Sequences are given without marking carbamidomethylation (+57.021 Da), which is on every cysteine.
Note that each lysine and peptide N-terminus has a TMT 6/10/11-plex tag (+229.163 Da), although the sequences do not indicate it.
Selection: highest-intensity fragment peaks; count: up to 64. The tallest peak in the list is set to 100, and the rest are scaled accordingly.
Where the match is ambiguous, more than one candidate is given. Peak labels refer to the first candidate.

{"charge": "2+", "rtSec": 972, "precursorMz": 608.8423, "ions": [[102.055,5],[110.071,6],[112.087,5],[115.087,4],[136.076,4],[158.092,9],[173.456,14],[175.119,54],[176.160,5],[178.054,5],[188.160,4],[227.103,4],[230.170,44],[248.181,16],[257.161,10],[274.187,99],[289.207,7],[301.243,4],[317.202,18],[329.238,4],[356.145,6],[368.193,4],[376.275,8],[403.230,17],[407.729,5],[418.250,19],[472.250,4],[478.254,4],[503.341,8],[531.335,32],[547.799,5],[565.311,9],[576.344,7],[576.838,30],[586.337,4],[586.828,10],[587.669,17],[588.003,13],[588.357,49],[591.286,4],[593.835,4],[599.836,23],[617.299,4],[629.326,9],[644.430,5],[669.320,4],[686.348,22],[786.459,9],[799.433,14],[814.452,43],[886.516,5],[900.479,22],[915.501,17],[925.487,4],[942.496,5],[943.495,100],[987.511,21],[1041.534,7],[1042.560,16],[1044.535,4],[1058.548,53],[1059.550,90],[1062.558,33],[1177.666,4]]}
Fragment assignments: y1 +R at 175.119, y2 +V at 274.187, y3 +E at 403.230, y5 +PE at 629.326, y6 +G at 686.348, y7 +L at 799.433, y8 +T at 900.479, b1 +S at 317.202, b2 +T at 418.250, b3 +L at 531.335, b4 +G at 588.357, b6 +PE at 814.452, b7 +E at 943.495, b8 +V at 1042.560, y1-NH3 at 158.092, y2-NH3 at 257.161, y6-NH3 at 669.320, b7-H2O at 925.487, a1 at 289.207, a3 at 503.341, a6 at 786.459, a7 at 915.501, precursor-H2O^2+ at 599.836, int. PE at 227.103, int. PEE at 356.145, Imm-E at 102.055, Imm-R-NH3 at 112.087, tag ion at 230.170
ID: STLGPEEVR - 99%
Modifications: only the fixed ones
Molecular formula: C49[13C]4H90N13[15N]O18
Calculated monoisotopic mass: 1215.6662 Da
Intensity explained: 61%
Backbone bonds with an ion: 7 of 8
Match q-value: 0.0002
Observed mass: 1215.670 Da
Order not shown by the fragments: P5-E6

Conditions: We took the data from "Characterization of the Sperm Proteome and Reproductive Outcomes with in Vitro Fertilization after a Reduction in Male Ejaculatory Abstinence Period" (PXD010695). The sample was sourced from Homo sapiens. The sample: material: sperm from semen; clinical group: normal. The proteins were cleaved with trypsin. Fragmentation by HCD; spectra measured on Orbitrap Fusion.